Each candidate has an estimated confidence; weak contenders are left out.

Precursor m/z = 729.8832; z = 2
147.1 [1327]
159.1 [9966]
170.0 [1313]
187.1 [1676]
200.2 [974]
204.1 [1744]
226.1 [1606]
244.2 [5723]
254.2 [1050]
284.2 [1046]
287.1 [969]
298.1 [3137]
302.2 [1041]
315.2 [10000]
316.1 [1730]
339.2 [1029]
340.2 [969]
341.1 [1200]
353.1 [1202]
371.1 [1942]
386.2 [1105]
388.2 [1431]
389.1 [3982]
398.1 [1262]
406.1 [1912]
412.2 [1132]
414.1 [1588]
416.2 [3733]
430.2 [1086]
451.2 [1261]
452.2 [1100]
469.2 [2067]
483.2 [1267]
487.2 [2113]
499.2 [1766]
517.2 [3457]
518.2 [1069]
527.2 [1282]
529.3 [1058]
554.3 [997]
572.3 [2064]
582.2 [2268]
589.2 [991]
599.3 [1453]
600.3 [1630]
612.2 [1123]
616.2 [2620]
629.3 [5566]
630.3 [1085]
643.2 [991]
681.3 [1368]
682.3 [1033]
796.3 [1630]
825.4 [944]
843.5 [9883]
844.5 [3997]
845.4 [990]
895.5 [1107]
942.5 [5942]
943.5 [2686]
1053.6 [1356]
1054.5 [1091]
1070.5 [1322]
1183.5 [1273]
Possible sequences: {"SDWQVITGGVTAPK": 0.99}
PTMs: none
Molecular formula: C65H103N17O21
Calculated monoisotopic mass: 1457.7514 Da
Precursor error: +0.3 ppm
Bonds covered: 9 of 13
Protein: Arginine biosynthesis bifunctional protein ArgJ (argJ, Q11AB4)
Position in protein: 2-15
Precursor neutral mass: 1457.752 Da
Matched peaks: 315.2 y3 | 159.1 imm(W) | 843.5 y9 | 942.5 y10 | 244.2 y2 | 629.3 y7 | 844.5 y9 M+1 | 389.1 b3 | 416.2 y4 | 517.2 b4 | 943.5 y10 M+1 | 616.2 b5 | 572.3 y6 | 371.1 b3-H2O | 499.2 b4-H2O | 226.1 y2-H2O | 599.3 b5-NH3 | 1053.6 y11-NH3 | 147.1 y1 | 1070.5 y11 | 1054.5 y11-NH3 M+1 | 630.3 y7 M+1 | 518.2 b4 M+1 | 554.3 y6-H2O | 825.4 y9-H2O

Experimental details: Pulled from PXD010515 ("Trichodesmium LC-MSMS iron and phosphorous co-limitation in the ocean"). Organism of origin: Trichodesmium erythraeum IMS101. Experimental condition: strain: IMS101. enzyme=trypsin. Which instrument? Orbitrap Fusion. Fragment m/z values are accurate only to about 0.5.